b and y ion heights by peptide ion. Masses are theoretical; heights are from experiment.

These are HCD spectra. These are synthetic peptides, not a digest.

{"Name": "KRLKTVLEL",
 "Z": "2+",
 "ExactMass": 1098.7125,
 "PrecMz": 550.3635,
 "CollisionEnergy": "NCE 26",
 "x": [132.102, 261.145, 363.753, 374.229, 420.295, 484.816, 526.382, 627.430, 726.498, 815.524, 839.583, 968.625],
 "i": [3, 6, 2, 6, 34, 100, 4, 3, 18, 2, 27, 2],
 "annotation": ["y1", "y2", "b6²⁺", "y3", "b7²⁺", "b8²⁺", "b4", "b5", "b6", "y7", "b7", "b8"]}

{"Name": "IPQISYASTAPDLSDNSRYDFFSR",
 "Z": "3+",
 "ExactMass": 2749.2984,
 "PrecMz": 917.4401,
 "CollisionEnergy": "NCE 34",
 "x": [175.119, 211.144, 262.151, 339.203, 409.219, 452.287, 539.259, 539.319, 556.288, 596.281, 653.794, 671.315, 697.310, 702.382, 753.852, 773.419, 811.366, 834.378, 859.892, 895.411, 945.935, 989.451, 1024.969, 1098.016, 1106.501, 1150.017, 1191.554, 1206.559, 1270.588, 1306.581, 1319.114, 1506.697, 1718.777],
 "i": [28, 17, 8, 82, 12, 12, 2, 3, 96, 53, 3, 6, 5, 1, 100, 2, 4, 10, 32, 18, 19, 47, 46, 5, 32, 77, 12, 39, 10, 1, 2, 4, 2],
 "annotation": ["y1", "b2", "y2", "b3", "y3", "b4", "y8²⁺", "b5", "y4", "y9²⁺", "y10²⁺", "y5", "y11²⁺", "b6", "y12²⁺", "b7", "y13²⁺", "y6", "y14²⁺", "y15²⁺", "y16²⁺", "y17²⁺", "y18²⁺", "b20²⁺", "y19²⁺", "y20²⁺", "y9", "y21²⁺", "y22²⁺", "y10", "y23²⁺", "y12", "y14"]}

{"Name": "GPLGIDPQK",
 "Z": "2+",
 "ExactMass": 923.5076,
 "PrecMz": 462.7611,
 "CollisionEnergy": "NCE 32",
 "x": [147.113, 155.081, 244.129, 268.166, 275.171, 325.187, 372.224, 385.724, 434.250, 438.271, 487.251, 553.298, 600.335, 650.351, 657.357, 770.441, 778.409],
 "i": [7, 83, 2, 10, 5, 6, 100, 1, 8, 2, 15, 3, 8, 1, 82, 44, 1],
 "annotation": ["y1", "b2", "y4²⁺", "b3", "y2", "b4", "y3", "y7²⁺", "y8²⁺", "b5", "y4", "b6", "y5", "b7", "y6", "y7", "b8"]}